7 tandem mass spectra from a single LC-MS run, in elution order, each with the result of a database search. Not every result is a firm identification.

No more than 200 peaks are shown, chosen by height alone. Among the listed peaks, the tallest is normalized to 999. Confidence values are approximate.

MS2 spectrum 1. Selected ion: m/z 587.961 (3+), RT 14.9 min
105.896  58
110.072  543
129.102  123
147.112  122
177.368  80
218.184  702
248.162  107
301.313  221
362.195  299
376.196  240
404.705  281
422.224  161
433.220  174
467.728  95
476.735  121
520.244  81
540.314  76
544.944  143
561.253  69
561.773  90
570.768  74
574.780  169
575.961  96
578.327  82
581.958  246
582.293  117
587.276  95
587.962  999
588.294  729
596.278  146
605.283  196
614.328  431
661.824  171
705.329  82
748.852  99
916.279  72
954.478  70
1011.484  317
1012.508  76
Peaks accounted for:
110.07 imm H
129.10 y1-H2O
147.11 y1
248.16 y2
362.20 y7²⁺
376.20 b6²⁺
404.71 b7²⁺
422.22 y4
433.22 b8²⁺
467.73 b9-H2O²⁺
476.74 b9²⁺
520.24 b10²⁺
544.94 y16³⁺
561.77 b11-H2O²⁺
570.77 b11²⁺
574.78 y12²⁺
581.96 p-H2O³⁺
582.29 p-H2O³⁺ iso1
587.96 p³⁺
588.29 p³⁺ iso1
605.28 b12-H2O²⁺
614.33 b5
661.82 b13-H2O²⁺
705.33 b14-H2O²⁺
748.85 b15-H2O²⁺
954.48 y10
1011.48 y11
Best match: Q(+0.98)RISQHGGSSTSLSSTK, moderate; else QRISQ(+0.98)HGGSSTSLSSTK, very low

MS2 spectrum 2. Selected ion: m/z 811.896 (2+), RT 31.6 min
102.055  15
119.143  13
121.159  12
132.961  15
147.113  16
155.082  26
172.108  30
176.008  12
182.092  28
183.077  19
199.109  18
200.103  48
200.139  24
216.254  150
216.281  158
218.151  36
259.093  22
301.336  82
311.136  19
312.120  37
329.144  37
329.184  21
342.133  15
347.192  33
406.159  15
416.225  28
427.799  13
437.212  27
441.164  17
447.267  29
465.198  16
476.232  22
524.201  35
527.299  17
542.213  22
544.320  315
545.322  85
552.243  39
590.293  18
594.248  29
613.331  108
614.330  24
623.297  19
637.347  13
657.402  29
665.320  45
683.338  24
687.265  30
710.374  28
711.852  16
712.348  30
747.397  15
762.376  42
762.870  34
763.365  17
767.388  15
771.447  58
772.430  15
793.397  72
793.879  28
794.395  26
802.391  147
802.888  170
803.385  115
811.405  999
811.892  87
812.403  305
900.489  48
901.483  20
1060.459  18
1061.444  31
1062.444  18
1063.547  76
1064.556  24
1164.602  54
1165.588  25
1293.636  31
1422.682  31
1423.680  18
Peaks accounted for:
102.06 imm E
147.11 y1
155.08 internal PG
172.11 a2
182.09 b2-H2O
183.08 b2-NH3
200.10 b2
259.09 internal EE
311.14 b3-H2O
312.12 b3-NH3
329.14 b3
441.16 b4-NH3
447.27 y4
527.30 y5-NH3
542.21 b5-NH3
544.32 y5
545.32 y5 iso1
657.40 y6
711.85 y12²⁺
712.35 y12²⁺ iso1
771.45 y7
802.39 p-H2O²⁺
802.89 p-NH3²⁺
803.39 p-NH3²⁺ iso1
900.49 y8
1060.46 b9-H2O
1061.44 b9-NH3
1062.44 b9-NH3 iso1
1063.55 y9
1064.56 y9 iso1
1164.60 y10
1293.64 y11
1422.68 y12
1423.68 y12 iso1
Best match: QAEETYENIPGRSK with an M+1 precursor, very high

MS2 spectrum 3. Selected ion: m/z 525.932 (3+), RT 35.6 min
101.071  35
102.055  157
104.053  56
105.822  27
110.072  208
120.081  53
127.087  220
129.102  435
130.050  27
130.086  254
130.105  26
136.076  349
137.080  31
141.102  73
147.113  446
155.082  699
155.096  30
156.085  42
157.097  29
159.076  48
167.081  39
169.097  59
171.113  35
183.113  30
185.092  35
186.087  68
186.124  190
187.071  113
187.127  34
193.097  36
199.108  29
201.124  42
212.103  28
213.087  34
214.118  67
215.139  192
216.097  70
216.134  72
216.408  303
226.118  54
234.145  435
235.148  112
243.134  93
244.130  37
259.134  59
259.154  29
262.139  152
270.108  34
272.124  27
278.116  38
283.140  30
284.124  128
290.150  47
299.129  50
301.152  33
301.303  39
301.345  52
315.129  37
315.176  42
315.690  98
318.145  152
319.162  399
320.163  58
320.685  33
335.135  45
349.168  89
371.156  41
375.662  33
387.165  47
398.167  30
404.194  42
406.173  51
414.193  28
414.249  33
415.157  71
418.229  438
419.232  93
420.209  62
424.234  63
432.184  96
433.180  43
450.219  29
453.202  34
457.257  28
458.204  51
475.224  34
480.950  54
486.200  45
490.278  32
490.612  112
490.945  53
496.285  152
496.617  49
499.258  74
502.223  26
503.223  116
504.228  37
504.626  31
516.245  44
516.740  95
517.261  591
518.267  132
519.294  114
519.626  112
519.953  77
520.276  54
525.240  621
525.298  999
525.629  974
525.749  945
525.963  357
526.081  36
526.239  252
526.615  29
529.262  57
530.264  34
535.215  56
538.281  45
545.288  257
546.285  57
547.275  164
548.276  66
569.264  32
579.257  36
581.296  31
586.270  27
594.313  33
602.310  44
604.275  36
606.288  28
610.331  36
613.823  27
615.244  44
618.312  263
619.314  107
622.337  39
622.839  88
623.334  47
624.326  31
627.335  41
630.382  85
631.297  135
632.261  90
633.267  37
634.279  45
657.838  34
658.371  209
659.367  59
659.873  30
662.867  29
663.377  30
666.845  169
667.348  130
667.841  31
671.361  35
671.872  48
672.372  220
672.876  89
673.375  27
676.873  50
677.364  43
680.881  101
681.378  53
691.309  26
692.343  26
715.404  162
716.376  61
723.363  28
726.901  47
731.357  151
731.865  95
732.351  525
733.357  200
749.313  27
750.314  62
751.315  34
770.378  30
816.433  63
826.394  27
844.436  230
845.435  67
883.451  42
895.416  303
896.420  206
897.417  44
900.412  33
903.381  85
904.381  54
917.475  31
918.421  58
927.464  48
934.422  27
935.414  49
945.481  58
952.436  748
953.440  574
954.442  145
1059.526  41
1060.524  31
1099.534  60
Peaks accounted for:
102.06 imm E
104.05 imm M
129.10 y1-H2O
130.09 y1-NH3
130.11 y1-H2O iso1
147.11 y1
159.08 b2
216.13 y2-H2O
234.15 y2
235.15 y2 iso1
259.13 y5²⁺
283.14 internal NPA
284.12 internal PAD
315.18 b3
320.69 b6-H2O²⁺
349.17 y3
371.16 internal PADS
398.17 internal NPAD
414.25 b4
420.21 y4
517.26 y5
518.27 y5 iso1
545.29 b5
658.37 b6
732.35 y7
733.36 y7 iso1
844.44 b8
845.44 b8 iso1
900.41 y9-H2O
918.42 y9
927.46 b9-H2O
945.48 b9
1059.53 b10
1060.52 b10 iso1
Best match: TGRVMLGETNPADSK, very high

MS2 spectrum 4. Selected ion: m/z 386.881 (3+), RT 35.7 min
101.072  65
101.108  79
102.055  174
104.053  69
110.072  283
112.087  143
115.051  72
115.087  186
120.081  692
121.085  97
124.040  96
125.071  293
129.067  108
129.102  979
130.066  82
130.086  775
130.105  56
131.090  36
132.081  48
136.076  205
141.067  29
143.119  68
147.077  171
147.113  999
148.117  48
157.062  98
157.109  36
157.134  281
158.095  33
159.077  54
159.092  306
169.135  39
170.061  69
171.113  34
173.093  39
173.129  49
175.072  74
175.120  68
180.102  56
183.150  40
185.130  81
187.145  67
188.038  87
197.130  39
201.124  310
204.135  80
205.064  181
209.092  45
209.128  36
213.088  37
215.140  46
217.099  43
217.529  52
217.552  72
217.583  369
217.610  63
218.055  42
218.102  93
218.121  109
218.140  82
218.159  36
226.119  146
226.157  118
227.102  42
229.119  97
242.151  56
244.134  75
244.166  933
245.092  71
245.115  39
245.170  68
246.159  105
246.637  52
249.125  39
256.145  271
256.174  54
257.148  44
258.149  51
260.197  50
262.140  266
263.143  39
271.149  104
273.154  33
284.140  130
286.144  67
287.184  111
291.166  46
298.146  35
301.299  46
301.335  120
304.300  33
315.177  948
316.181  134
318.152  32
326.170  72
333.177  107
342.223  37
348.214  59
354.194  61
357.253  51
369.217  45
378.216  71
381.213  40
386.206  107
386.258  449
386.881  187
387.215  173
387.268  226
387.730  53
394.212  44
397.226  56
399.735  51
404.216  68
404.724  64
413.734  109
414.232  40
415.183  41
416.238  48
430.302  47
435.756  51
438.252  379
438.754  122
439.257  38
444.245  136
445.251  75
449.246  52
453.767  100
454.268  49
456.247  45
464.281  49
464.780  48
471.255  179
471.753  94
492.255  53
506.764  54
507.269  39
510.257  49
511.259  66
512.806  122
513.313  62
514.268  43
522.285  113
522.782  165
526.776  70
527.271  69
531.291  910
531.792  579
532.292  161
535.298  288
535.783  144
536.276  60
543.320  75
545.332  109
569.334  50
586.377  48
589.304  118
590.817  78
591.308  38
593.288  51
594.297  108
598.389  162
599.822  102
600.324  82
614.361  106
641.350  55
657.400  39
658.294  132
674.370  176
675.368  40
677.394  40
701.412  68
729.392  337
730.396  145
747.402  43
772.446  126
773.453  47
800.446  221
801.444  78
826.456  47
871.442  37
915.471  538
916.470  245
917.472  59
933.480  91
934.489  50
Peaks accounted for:
101.11 imm K
112.09 imm R-NH3
129.10 y1-H2O
130.09 y1-NH3
130.11 y1-H2O iso1
131.09 y1-NH3 iso1
147.11 y1
148.12 y1 iso1
159.09 imm W
244.13 y2-H2O
245.12 y2-NH3
256.15 a2
257.15 a2 iso1
262.14 y2
263.14 y2 iso1
271.15 b4²⁺
284.14 b2
333.18 y3
378.22 b6²⁺
386.21 y4-H2O
386.88 p³⁺
387.22 p³⁺ iso1
404.22 y4
404.72 b7-H2O²⁺
413.73 b7²⁺
414.23 b7²⁺ iso1
438.25 y8²⁺
438.75 y8²⁺ iso1
439.26 y8²⁺ iso2
449.25 b8²⁺
506.76 b9²⁺
507.27 b9²⁺ iso1
522.29 y9-H2O²⁺
522.78 y9-NH3²⁺
531.29 y9²⁺
531.79 y9²⁺ iso1
532.29 y9²⁺ iso2
826.46 b7
Best match: PWTRLTAADK, very high

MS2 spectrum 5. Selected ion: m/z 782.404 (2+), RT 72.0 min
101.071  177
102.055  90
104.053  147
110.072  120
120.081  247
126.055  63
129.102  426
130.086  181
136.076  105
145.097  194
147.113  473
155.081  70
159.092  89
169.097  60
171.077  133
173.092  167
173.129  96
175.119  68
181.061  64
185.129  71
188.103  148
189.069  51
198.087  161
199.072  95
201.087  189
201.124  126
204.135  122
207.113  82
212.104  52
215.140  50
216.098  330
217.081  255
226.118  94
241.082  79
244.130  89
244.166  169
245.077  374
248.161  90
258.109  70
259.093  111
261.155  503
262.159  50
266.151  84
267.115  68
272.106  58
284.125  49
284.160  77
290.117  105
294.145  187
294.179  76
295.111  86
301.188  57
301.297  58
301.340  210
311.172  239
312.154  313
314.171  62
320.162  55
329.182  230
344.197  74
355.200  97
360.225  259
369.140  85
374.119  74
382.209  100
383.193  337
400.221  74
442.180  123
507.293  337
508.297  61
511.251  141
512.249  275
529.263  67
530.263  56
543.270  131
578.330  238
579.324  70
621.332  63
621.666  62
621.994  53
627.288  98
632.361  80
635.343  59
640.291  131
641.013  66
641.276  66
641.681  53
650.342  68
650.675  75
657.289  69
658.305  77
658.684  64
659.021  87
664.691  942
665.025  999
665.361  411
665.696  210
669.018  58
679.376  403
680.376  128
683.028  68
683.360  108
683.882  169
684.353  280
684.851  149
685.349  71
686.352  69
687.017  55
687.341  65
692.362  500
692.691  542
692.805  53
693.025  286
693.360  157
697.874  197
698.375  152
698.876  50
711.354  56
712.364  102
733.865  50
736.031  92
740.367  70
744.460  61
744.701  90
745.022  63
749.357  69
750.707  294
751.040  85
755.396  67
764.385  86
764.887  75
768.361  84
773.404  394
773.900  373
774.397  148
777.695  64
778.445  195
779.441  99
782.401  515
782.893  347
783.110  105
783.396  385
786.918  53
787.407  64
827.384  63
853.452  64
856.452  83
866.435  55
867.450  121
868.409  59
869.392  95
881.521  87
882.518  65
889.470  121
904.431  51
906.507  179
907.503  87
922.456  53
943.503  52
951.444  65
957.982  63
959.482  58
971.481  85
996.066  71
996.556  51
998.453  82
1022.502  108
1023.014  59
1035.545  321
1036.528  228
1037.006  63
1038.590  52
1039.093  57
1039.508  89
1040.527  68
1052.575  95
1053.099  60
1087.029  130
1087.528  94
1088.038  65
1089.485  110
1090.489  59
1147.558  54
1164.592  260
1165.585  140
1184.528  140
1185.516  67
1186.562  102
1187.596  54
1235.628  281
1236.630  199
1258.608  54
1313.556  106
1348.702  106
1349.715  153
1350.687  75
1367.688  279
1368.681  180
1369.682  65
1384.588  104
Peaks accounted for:
101.07 a1
102.06 imm E
120.08 imm F
129.10 y1-H2O
130.09 y1-NH3
147.11 y1
188.10 a2
198.09 b2-H2O
199.07 b2-NH3
216.10 b2
244.13 y2-NH3
261.16 y2
262.16 y2 iso1
301.19 a3
311.17 b3-H2O
312.15 b3-NH3
314.17 internal LAE
320.16 internal TAF
329.18 b3
360.23 y3
382.21 b4-H2O
383.19 b4-NH3
400.22 b4
507.29 y4
508.30 y4 iso1
511.25 b5-H2O
529.26 b5
578.33 y5
640.29 b6-H2O
641.28 b6-NH3
658.31 b6
679.38 y6
680.38 y6 iso1
773.40 p-H2O²⁺
773.90 p-H2O²⁺ iso1
774.40 p-H2O²⁺ iso2
778.45 y7
779.44 y7 iso1
782.40 p²⁺
868.41 b8-NH3
889.47 y8-NH3
906.51 y8
907.50 y8 iso1
1035.55 y9
1039.51 b10-H2O
1147.56 y10-NH3
1164.59 y10
1235.63 y11
1236.63 y11 iso1
1348.70 y12
1349.72 y12 iso1
Best match: QSLAEEQVTAFVNK, very high

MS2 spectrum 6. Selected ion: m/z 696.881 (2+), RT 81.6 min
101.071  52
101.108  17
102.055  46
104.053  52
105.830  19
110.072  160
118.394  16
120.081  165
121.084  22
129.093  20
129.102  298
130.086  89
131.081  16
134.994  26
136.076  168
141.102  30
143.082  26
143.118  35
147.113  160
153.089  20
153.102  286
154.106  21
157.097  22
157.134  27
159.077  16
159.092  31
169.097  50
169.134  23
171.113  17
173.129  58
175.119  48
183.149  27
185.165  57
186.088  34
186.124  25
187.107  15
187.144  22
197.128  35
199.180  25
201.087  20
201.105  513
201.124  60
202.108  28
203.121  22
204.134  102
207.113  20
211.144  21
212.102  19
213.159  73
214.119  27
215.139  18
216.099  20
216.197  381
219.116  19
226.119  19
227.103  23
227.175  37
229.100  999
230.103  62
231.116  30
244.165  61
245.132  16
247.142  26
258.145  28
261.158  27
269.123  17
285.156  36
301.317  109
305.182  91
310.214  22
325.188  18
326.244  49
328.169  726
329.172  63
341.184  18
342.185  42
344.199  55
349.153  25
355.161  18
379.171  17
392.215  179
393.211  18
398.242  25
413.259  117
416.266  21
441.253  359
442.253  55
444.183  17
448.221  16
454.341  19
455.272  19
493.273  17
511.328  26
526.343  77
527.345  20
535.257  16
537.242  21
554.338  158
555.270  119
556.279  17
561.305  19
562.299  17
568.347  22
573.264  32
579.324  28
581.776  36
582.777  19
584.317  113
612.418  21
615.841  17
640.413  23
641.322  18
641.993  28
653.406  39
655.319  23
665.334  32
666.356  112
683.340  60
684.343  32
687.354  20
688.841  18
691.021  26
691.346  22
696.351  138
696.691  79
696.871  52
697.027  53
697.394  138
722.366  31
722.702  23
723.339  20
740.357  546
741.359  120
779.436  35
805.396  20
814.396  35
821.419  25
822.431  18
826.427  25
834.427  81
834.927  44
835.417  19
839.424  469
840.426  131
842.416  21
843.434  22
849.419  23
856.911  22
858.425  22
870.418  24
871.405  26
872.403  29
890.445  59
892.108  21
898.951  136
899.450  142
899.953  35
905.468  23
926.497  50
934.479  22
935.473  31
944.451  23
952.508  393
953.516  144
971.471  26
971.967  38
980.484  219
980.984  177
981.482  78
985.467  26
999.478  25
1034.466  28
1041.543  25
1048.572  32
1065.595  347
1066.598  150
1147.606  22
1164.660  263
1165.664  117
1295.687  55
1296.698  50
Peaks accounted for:
101.07 imm Q
101.11 imm K
104.05 imm M
129.10 y1-H2O
130.09 y1-NH3
131.08 internal TG-CO
136.08 imm Y
147.11 y1
157.10 internal VG
159.08 internal TG
185.17 internal VL-CO
186.09 internal GQ
186.12 y2-H2O
187.11 y2-NH3
199.18 internal LL-CO
201.11 a2
202.11 a2 iso1
203.12 internal MV-CO
204.13 y2
213.16 internal VL
227.18 internal LL
229.10 b2
230.10 b2 iso1
231.12 internal MV
285.16 internal VGQ
305.18 y3
326.24 internal VLL
328.17 b3
329.17 b3 iso1
344.20 internal MVL
349.15 internal GQY
392.22 y4
398.24 internal LVGQ
413.26 a4
441.25 b4
442.25 b4 iso1
448.22 internal VGQY
526.34 a5
527.35 a5 iso1
554.34 b5
653.41 b6
683.34 y6
684.34 y6 iso1
740.36 y7
741.36 y7 iso1
821.42 y8-H2O
839.42 y8
840.43 y8 iso1
952.51 y9
953.52 y9 iso1
1048.57 y10-NH3
1065.60 y10
1066.60 y10 iso1
1164.66 y11
1165.66 y11 iso1
Best match: PMVLLVGQYSTGK, very high

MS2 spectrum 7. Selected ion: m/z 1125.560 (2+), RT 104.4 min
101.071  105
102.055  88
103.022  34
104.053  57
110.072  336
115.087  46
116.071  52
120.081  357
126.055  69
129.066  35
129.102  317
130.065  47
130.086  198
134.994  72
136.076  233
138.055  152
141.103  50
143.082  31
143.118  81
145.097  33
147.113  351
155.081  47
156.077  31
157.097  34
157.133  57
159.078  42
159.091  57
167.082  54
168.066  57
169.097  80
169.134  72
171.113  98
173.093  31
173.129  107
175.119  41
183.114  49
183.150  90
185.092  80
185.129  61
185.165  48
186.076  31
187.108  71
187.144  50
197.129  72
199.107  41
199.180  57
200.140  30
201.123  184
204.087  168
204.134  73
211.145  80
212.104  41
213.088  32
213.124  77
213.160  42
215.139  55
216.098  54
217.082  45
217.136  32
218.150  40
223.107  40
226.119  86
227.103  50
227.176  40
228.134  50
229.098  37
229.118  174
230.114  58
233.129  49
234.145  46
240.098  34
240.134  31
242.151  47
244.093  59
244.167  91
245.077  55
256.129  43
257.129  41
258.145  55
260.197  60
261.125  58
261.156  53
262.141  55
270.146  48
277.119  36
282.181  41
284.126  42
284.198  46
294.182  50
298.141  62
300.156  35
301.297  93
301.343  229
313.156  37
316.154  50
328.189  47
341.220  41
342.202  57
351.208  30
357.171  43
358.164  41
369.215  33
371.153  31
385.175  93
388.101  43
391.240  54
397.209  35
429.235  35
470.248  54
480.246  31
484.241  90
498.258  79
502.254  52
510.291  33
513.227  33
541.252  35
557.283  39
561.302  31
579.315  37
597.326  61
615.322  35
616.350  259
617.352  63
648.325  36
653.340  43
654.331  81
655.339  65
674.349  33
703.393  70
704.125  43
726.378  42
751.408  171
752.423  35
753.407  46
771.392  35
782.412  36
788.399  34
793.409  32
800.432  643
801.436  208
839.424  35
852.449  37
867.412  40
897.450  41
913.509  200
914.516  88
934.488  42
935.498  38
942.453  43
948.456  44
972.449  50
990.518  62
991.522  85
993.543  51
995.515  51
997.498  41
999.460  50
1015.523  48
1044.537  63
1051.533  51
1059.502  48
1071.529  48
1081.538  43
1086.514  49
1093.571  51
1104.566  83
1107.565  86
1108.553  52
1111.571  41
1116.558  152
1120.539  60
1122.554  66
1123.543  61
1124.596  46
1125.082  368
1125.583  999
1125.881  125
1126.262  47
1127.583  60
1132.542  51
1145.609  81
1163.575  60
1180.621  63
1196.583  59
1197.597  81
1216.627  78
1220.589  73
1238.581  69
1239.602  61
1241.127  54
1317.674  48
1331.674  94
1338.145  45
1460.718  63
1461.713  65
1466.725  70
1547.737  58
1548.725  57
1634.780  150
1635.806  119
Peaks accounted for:
101.07 imm Q
102.06 imm E
104.05 imm M
129.10 y1-H2O
130.09 y1-NH3
147.11 y1
201.12 a2
229.12 b2
260.20 y2
298.14 internal DLS-H2O
316.15 internal DLS
342.20 b3
391.24 y3
429.24 b4
498.26 b5-H2O
597.33 b6-H2O
616.35 y5
617.35 y5 iso1
654.33 internal PSPQML
655.34 internal PSPQML iso1
703.39 y6
771.39 b8-H2O
782.41 y7-H2O
800.43 y7
801.44 y7 iso1
867.41 y16²⁺
913.51 y8
914.52 y8 iso1
1059.50 y20-H2O²⁺
1086.51 b11-H2O
1116.56 p-NH3²⁺
1127.58 y10-H2O
1145.61 y10
1216.63 y11
1331.67 y12
1460.72 y13
1461.71 y13 iso1
1547.74 y14
1634.78 y15
Best match: LDLSSVSSEDATMLPSPQMLK with an M+1 precursor, very high

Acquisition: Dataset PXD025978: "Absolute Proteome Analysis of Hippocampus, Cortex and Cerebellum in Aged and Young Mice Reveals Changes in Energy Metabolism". The sample was prepared from Mus musculus. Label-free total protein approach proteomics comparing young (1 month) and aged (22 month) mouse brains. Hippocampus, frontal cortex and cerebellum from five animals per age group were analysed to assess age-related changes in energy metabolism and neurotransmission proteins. Sample conditions: strain: C57BL/10J; extract: SDS lysate, MED FASP LysC and trypsin digest. The enzyme used for digestion was trypsin. Acquisition: HCD on Q Exactive HF.